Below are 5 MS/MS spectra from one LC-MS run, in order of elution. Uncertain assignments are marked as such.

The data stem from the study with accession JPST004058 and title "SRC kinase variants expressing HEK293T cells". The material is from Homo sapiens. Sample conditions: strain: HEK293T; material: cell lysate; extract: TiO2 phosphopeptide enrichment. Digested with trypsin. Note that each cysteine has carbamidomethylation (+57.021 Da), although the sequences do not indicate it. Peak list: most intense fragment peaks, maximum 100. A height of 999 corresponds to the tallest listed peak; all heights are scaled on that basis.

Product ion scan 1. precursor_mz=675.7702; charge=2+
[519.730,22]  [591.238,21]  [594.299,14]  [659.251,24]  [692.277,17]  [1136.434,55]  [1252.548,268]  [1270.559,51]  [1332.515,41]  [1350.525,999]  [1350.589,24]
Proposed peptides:
* VDGPRS(ph)PSY(ph)GR | 50%
* VDGPRS(ph)PS(ph)YGR | 10%
Positional isomers that this scan does not fully resolve.
Peak labels under the best match: 659.25 [y5]; 1136.43 [y9]; 692.28 [b6]; 519.73 [y9-H3PO4²⁺]; 594.30 [b6-H3PO4]; 1350.53 [parent]

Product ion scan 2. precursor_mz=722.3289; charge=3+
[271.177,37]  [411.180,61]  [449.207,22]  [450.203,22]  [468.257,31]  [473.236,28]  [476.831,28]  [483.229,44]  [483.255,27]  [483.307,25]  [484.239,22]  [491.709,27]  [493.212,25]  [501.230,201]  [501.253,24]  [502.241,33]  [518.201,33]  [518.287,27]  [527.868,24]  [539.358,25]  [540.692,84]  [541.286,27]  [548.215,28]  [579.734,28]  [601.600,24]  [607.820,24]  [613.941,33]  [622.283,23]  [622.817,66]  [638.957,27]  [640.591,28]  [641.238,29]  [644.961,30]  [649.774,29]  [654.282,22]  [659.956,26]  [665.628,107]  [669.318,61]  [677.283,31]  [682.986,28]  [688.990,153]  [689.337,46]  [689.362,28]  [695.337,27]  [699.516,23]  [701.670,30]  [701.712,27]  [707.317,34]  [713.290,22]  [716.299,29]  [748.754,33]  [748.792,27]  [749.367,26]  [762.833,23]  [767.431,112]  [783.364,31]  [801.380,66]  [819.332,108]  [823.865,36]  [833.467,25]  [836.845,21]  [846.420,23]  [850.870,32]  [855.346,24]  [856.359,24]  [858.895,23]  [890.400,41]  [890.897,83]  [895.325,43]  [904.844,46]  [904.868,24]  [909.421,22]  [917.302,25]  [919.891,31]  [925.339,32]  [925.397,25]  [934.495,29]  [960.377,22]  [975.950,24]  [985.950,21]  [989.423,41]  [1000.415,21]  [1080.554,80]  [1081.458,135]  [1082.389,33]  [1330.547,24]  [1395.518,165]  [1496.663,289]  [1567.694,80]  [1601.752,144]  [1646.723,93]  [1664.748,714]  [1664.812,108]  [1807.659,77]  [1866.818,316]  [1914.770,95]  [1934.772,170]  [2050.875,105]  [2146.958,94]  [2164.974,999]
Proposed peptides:
* LGQSDPAPLQHQM(ox)DIY(ph)QK | 90%
Peak labels: 518.20 [y3]; 579.73 [y8²⁺]; 1496.66 [y11]; 1567.69 [y12]; 1664.75 [y13]; 890.40 [y14²⁺]; 1866.82 [y15]; 665.63 [y16³⁺]; 501.23 [b5]; 669.32 [b7]; 1646.72 [y13-H2O]; 823.87 [y13-H2O²⁺]; 925.40 [y15-NH3²⁺]; 989.42 [y16-NH3²⁺]; 271.18 [a3]; 473.24 [a5]; 2164.97 [parent]; 890.90 [y14²⁺ isotope]

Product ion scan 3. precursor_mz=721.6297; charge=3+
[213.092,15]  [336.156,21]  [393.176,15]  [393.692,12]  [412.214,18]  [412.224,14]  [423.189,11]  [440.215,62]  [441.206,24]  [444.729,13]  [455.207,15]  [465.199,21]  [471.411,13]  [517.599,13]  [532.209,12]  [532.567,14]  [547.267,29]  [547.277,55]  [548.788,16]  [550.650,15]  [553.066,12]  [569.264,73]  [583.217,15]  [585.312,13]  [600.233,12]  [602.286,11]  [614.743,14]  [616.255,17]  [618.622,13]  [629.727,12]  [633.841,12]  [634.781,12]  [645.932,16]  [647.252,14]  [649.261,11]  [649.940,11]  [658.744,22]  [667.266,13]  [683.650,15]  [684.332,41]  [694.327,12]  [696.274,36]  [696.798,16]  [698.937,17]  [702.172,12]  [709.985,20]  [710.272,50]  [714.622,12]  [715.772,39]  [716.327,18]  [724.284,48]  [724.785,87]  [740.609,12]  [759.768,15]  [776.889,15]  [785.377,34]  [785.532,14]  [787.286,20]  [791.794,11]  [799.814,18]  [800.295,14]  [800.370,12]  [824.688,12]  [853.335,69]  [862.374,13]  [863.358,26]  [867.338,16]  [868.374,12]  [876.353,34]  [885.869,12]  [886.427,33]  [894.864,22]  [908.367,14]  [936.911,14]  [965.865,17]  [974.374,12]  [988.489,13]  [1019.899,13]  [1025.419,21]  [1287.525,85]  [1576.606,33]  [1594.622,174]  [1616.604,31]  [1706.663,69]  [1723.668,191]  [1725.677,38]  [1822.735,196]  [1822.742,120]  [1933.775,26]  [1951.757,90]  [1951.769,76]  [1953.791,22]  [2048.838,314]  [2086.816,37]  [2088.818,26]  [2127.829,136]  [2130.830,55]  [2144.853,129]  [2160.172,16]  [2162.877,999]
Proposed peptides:
* NPEVEFCGY(ph)TTTHPSESK | 99%
Peak labels: 547.28 [y5]; 684.33 [y6]; 785.38 [y7]; 886.43 [y8]; 1287.53 [y11]; 724.28 [y12²⁺]; 1594.62 [y13]; 1723.67 [y14]; 1822.74 [y15]; 1951.77 [y16]; 2048.84 [y17]; 440.22 [b4]; 569.26 [b5]; 716.33 [b6]; 876.35 [b7]; 1616.60 [b13]; 715.77 [y12-NH3²⁺]; 1576.61 [y13-H2O]; 1706.66 [y14-NH3]; 853.34 [y14-H2O²⁺]; 1933.78 [y16-H2O]; 423.19 [b4-NH3]; 799.81 [b13-H2O²⁺]; 800.30 [b13-NH3²⁺]; 2162.88 [parent]; 441.21 [int TTTH]; 602.29 [int PEVEF]

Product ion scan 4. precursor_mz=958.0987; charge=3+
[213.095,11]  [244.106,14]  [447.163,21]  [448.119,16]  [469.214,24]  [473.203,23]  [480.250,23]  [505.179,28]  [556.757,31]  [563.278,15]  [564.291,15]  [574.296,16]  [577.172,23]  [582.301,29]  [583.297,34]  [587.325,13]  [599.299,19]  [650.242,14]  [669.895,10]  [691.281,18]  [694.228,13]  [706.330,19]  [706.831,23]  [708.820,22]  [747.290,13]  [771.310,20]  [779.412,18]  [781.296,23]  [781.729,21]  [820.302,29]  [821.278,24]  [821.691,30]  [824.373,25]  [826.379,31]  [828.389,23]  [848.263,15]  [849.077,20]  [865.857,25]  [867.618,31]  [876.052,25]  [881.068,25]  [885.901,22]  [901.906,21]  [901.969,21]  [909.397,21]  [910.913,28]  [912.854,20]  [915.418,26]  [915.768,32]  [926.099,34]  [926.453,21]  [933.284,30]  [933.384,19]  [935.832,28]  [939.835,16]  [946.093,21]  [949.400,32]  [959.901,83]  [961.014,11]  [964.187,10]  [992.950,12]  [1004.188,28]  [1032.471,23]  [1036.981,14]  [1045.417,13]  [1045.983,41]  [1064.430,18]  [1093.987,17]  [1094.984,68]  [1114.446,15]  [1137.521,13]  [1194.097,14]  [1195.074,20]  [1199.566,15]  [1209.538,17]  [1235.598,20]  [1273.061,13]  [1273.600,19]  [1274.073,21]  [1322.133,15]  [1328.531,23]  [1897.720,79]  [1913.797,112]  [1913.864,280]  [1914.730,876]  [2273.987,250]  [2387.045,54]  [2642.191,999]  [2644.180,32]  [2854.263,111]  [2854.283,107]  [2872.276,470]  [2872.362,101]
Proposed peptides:
* ETPGTLSSDTNDSGVELGEESRSS(ph)PLK | 60%
* ETPGTLSSDTNDSGVELGEESRS(ph)SPLK | 15%
* ETPGTLSSDTNDSGVELGEES(ph)RSSPLK | 10%
Positional isomers that this scan does not fully resolve.
Peak labels under the best match: 556.76 [y9²⁺]; 706.33 [y12²⁺]; 992.95 [y18²⁺]; 1093.99 [y20²⁺]; 2273.99 [y21]; 2387.05 [y22]; 1273.06 [y24²⁺]; 2642.19 [y25]; 599.30 [b6]; 1209.54 [b24-H3PO4²⁺]; 2872.28 [parent]; 706.83 [y12²⁺ isotope]

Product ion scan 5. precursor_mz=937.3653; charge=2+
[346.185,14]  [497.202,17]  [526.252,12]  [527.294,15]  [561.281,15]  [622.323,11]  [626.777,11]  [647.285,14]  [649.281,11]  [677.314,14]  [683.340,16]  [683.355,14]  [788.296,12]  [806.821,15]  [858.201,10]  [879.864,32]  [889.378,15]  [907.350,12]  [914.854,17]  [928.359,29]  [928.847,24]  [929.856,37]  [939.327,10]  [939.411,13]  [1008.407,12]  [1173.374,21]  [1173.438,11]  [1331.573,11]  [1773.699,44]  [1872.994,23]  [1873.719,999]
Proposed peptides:
* TPSSNTLDDY(ph)MSCFR | 40%
* TPSSNTLDDYMS(ph)CFR | 20%
Positional isomers that this scan does not fully resolve.
Peak labels under the best match: 1173.37 [y8]; 683.34 [b7-H2O]; 928.36 [parent-H2O²⁺]; 928.85 [parent-NH3²⁺]; 1873.72 [parent]